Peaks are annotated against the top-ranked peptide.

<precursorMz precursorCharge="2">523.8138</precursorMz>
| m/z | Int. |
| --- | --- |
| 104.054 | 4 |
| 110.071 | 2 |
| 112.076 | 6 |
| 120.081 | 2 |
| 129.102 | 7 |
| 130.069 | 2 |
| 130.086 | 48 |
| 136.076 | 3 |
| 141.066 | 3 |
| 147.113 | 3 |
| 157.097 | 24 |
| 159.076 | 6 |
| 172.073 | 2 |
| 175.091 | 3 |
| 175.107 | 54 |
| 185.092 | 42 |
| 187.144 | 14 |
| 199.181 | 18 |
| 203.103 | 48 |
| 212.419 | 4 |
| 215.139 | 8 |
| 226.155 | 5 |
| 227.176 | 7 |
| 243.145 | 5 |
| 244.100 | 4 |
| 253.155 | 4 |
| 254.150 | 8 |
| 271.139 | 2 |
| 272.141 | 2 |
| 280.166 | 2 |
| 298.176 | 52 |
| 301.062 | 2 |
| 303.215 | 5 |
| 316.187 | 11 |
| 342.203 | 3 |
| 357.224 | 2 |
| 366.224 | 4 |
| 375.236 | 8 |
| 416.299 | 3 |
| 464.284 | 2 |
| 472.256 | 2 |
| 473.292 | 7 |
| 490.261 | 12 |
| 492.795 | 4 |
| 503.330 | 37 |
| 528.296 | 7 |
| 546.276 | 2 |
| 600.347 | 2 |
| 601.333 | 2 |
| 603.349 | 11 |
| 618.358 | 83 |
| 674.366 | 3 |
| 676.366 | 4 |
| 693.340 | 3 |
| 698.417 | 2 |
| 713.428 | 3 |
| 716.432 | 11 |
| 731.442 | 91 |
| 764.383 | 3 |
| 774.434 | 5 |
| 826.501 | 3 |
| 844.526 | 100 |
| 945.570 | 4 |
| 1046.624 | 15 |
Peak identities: 147.113 = y1 | 303.215 = y2 | 416.299 = y3 | 503.330 = y4 | 618.358 = y5 | 731.442 = y6 | 366.224 = y6(2+) | 844.526 = y7 | 945.570 = y8 | 473.292 = y8(2+) | 203.103 = b2 | 316.187 = b3 | 129.102 = y1-18 | 130.086 = y1-17 | 600.347 = y5-18 | 601.333 = y5-17 | 713.428 = y6-18 | 464.284 = y8-18(2+) | 185.092 = b2-18 | 298.176 = b3-18 | 175.107 = a2 | 1046.624 = parent | 187.144 = TL-28 internal | 199.181 = LL-28 internal | 215.139 = TL internal | 227.176 = LL internal | 342.203 = LLD internal | 357.224 = SIR internal
Putative peptide: TTLLDSIRK - almost certain
PTMs: none
Chemical formula: C45H83N13O15
Matched intensity: 79%
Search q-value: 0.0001
Organism: Bacillus subtilis
Measured neutral mass: 1045.613 Da

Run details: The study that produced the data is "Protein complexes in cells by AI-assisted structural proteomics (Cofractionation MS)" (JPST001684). Sample source (organism): Bacillus subtilis subsp. subtilis str. 168. Conditions of this sample: strain: 168. Proteins were digested with trypsin. Measured on Q Exactive.